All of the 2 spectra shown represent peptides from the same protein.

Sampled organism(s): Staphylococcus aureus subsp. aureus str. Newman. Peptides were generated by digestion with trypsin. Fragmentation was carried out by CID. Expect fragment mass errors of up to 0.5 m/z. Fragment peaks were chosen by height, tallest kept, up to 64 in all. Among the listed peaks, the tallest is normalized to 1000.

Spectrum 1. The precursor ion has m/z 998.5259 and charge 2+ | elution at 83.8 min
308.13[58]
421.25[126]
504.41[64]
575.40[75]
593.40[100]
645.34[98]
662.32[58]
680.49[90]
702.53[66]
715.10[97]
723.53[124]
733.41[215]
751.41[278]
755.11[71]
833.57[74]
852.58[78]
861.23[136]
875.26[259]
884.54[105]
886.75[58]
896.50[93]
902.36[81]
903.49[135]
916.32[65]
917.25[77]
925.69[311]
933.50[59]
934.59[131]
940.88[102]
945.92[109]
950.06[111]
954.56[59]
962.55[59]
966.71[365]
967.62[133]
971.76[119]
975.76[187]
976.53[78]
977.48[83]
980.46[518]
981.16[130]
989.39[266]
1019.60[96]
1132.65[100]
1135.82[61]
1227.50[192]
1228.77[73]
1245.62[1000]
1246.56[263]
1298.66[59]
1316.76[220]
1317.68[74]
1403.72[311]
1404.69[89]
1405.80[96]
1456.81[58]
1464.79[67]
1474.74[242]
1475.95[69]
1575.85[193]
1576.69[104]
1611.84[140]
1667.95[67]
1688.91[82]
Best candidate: PPILTASAPEGTSELFHTK (99%)
Matched peaks:
b3: 308.13
b4: 421.25
b5-H2O: 504.41
b6-H2O: 575.40
b6: 593.40
y5: 645.34
b7-H2O: 662.32
b7: 680.49
y13++: 702.53
a8: 723.53
b8-H2O: 733.41
b8: 751.41
b18++: 925.69
y18++: 950.06
y8: 962.55
b10: 977.48
prec-H2O++: 989.39
y9: 1019.60
y11: 1245.62
y11 13C: 1246.56
y12-H2O: 1298.66
y12: 1316.76
y12 13C: 1317.68
y13: 1403.72
y13 13C: 1404.69
y14-H2O: 1456.81
b15: 1464.79
y14: 1474.74
y15: 1575.85
y15 13C: 1576.69
b16: 1611.84
y16: 1688.91

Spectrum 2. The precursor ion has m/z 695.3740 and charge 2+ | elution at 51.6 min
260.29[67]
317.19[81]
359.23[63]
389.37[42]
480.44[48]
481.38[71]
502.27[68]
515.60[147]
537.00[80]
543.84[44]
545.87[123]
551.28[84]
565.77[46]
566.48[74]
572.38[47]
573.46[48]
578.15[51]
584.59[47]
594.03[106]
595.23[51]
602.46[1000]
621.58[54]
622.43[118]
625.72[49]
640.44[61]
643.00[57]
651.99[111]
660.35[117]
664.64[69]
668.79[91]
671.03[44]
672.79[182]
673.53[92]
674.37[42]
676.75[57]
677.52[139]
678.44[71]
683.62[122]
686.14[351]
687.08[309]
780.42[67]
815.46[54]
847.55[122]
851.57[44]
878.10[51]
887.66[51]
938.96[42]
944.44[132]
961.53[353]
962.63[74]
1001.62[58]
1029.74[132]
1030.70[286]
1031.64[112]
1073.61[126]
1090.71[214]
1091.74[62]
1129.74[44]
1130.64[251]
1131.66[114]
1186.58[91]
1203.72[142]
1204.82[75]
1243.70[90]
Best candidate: SVLENC[Carbamidomethyl]K[Carbamidomethyl]LELK (90%)
Matched peaks:
y2: 260.29
y3: 389.37
y7++: 481.38
y4: 502.27
y8++: 545.87
y9++: 602.46
b10++: 622.43
y10++: 651.99
prec-H2O++: 686.14
y6: 847.55
y7: 961.53
y7 13C: 962.63
b8: 1001.62
y8-NH3: 1073.61
y8: 1090.71
y8 13C: 1091.74
b9: 1130.64
b9 13C: 1131.66
y9: 1203.72
y9 13C: 1204.82
b10: 1243.70

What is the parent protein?
Asparagine--tRNA ligase (asnS, A6QH05).

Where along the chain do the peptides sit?
PPILTASAPEGTSELFHTK (154-172), SVLENCKLELK (248-258).

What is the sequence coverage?
Out of 430 residues, 30; that is 7%.